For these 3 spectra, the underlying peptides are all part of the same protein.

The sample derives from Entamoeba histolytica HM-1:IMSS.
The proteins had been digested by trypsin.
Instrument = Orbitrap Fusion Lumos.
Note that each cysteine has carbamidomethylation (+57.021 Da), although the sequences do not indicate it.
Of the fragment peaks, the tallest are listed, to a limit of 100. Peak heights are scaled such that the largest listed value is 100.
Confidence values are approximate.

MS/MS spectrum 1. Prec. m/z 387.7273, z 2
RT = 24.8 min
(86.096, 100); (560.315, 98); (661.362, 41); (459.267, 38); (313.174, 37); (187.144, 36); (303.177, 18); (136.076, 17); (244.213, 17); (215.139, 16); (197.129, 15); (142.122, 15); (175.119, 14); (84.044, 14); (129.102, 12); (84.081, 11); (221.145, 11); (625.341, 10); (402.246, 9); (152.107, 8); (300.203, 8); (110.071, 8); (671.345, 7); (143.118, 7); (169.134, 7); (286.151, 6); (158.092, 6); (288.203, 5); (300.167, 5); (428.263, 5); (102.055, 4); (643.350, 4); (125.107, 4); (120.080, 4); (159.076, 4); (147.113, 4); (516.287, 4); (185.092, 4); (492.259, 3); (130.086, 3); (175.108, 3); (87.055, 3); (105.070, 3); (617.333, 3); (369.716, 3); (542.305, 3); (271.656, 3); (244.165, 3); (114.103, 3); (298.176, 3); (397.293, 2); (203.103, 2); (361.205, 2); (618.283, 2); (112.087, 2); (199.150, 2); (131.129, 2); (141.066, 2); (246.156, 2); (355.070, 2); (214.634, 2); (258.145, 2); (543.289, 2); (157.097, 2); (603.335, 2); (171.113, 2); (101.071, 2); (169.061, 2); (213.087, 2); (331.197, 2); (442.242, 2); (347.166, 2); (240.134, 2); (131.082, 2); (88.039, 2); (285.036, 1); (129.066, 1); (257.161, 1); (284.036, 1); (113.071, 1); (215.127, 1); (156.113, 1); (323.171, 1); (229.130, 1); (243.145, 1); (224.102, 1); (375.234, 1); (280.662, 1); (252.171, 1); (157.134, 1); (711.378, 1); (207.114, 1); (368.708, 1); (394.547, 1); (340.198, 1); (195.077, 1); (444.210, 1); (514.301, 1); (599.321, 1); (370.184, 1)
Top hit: LTTGVGAR
Estimated probability: 0.99
Explained peaks: 86.096 -> imm L/I, 101.071 -> internal GA-CO, 112.087 -> imm R-NH3, 129.066 -> internal GA, 129.102 -> internal GV-CO, 131.082 -> internal TG-CO, 141.066 -> internal TG-H2O, 157.097 -> internal GV, 158.092 -> y1-NH3, 159.076 -> internal TG, 175.108 -> internal TT-CO, 175.119 -> y1, 185.092 -> internal TT-H2O, 187.144 -> a2, 197.129 -> b2-H2O, 203.103 -> internal TT, 215.139 -> b2, 229.130 -> y2-NH3, 240.134 -> internal TGV-H2O, 246.156 -> y2, 258.145 -> internal TGV, 271.656 -> y6-H2O²⁺, 280.662 -> y6²⁺, 286.151 -> y3-NH3, 298.176 -> b3-H2O, 303.177 -> y3, 402.246 -> y4, 442.242 -> y5-NH3, 459.267 -> y5, 542.305 -> y6-H2O, 543.289 -> y6-NH3, 560.315 -> y6, 643.350 -> y7-H2O, 661.362 -> y7

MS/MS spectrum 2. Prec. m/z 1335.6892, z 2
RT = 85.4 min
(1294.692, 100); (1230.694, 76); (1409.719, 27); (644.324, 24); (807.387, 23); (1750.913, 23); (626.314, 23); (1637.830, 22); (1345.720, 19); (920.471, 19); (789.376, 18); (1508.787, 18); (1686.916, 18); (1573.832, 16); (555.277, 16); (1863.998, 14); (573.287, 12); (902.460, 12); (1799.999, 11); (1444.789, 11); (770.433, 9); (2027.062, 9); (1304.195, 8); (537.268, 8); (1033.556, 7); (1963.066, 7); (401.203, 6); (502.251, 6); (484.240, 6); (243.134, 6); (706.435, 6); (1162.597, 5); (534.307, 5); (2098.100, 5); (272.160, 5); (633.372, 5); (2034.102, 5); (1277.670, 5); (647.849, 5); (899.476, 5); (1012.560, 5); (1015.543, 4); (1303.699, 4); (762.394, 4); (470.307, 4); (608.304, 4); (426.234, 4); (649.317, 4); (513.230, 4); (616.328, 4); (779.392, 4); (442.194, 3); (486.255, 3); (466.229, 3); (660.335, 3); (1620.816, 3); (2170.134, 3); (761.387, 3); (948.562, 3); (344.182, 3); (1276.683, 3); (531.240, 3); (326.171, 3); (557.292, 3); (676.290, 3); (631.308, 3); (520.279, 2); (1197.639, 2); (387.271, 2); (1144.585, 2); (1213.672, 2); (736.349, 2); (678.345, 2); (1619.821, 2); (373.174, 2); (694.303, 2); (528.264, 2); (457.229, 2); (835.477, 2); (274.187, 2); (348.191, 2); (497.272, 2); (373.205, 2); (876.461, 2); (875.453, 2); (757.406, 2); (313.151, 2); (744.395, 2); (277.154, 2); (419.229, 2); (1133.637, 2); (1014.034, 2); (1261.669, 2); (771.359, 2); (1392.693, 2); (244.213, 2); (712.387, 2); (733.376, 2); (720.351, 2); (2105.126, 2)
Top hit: SALETAAYLLEVDPGQLEHVM[Oxidation]LVR
Estimated probability: 0.99
Explained peaks: 243.134 -> internal LE, 272.160 -> b3, 274.187 -> y2, 277.154 -> internal YL, 326.171 -> internal LET-H2O, 344.182 -> internal LET, 348.191 -> internal AYL, 373.174 -> internal ETAA, 373.205 -> a4, 387.271 -> y3, 401.203 -> b4, 419.229 -> internal AAYL, 457.229 -> internal LEVD, 470.307 -> y4-CH4SO, 484.240 -> b5-H2O, 502.251 -> b5, 534.307 -> y4, 555.277 -> b6-H2O, 573.287 -> b6, 616.328 -> a7, 626.314 -> b7-H2O, 633.372 -> y5, 644.324 -> b7, 706.435 -> y6-CH4SO, 770.433 -> y6, 779.392 -> a8, 789.376 -> b8-H2O, 807.387 -> b8, 835.477 -> y7-CH4SO, 899.476 -> y7, 902.460 -> b9-H2O, 920.471 -> b9, 948.562 -> y8-CH4SO, 1012.560 -> y8, 1014.034 -> y17²⁺, 1015.543 -> b10-H2O, 1033.556 -> b10, 1133.637 -> y10-CH4SO, 1144.585 -> b11-H2O, 1162.597 -> b11, 1197.639 -> y10, 1230.694 -> y11-CH4SO, 1261.669 -> b12, 1276.683 -> y11-H2O, 1277.670 -> y11-NH3, 1294.692 -> y11, 1303.699 -> precursor-CH4SO²⁺, 1304.195 -> precursor-CH4SO²⁺ 13C, 1345.720 -> y12-CH4SO, 1392.693 -> y12-NH3, 1409.719 -> y12, 1444.789 -> y13-CH4SO, 1508.787 -> y13, 1573.832 -> y14-CH4SO, 1619.821 -> y14-H2O, 1620.816 -> y14-NH3, 1637.830 -> y14, 1686.916 -> y15-CH4SO, 1750.913 -> y15, 1799.999 -> y16-CH4SO, 1863.998 -> y16, 1963.066 -> y17-CH4SO, 2027.062 -> y17, 2034.102 -> y18-CH4SO, 2098.100 -> y18, 2105.126 -> y19-CH4SO

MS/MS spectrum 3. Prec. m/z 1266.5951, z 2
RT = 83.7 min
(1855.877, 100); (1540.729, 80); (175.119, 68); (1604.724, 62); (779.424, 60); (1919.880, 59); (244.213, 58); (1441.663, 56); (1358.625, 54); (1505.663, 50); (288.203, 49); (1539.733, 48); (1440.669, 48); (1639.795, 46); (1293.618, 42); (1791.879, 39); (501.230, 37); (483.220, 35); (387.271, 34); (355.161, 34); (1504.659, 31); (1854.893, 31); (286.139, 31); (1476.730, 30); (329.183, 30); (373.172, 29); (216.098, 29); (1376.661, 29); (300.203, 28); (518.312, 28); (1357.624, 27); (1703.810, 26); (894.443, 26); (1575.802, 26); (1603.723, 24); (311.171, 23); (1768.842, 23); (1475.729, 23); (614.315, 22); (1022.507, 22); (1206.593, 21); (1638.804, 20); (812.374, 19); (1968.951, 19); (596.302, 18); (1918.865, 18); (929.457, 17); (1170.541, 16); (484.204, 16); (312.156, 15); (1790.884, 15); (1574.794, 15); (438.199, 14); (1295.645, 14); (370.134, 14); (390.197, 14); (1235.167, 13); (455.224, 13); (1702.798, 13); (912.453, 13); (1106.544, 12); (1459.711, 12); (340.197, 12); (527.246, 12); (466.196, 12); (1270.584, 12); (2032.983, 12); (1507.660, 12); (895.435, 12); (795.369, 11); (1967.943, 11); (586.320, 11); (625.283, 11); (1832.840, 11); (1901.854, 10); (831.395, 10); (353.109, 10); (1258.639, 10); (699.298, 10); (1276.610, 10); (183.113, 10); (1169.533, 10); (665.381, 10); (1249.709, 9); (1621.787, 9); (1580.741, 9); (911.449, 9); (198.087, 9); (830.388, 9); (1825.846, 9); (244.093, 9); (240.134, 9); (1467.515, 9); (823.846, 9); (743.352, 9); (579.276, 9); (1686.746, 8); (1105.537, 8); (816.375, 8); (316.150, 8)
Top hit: GDLSQISEVVM[Oxidation]STM[Oxidation]QDNFMVIR
Estimated probability: 0.99
Explained peaks: 175.119 -> y1, 286.139 -> b3, 288.203 -> y2, 311.171 -> internal LSQ-H2O, 316.150 -> internal DLS, 329.183 -> internal LSQ, 355.161 -> b4-H2O, 373.172 -> b4, 387.271 -> y3, 483.220 -> b5-H2O, 484.204 -> b5-NH3, 501.230 -> b5, 518.312 -> y4, 586.320 -> a6, 596.302 -> b6-H2O, 614.315 -> b6, 665.381 -> y5, 779.424 -> y6, 812.374 -> b8-H2O, 830.388 -> b8, 894.443 -> y7, 911.449 -> b9-H2O, 929.457 -> b9, 1022.507 -> y8, 1169.533 -> y9, 1206.593 -> y10-CH4SO, 1270.584 -> y10, 1293.618 -> y11-CH4SO, 1357.624 -> y11, 1440.669 -> y12-CH4SO, 1441.663 -> y12-CH4SO 13C, 1504.659 -> y12, 1505.663 -> y12 13C, 1539.733 -> y13-CH4SO, 1540.729 -> y13-CH4SO 13C, 1603.723 -> y13, 1638.804 -> y14-CH4SO, 1702.798 -> y14, 1703.810 -> y14 13C, 1901.854 -> y16-NH3, 1918.865 -> y16, 1967.943 -> y17-CH4SO, 1968.951 -> y17-CH4SO 13C

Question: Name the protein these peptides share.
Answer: Unconventional myosin IB (EHI_110810, C4LUC7).

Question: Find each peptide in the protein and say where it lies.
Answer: SALETAAYLLEVDPGQLEHVMLVR (314-337), LTTGVGAR (339-346), GDLSQISEVVMSTMQDNFMVIR (837-858).

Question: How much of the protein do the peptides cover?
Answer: The sequence coverage is 54 of 1049 residues, equal to 5%.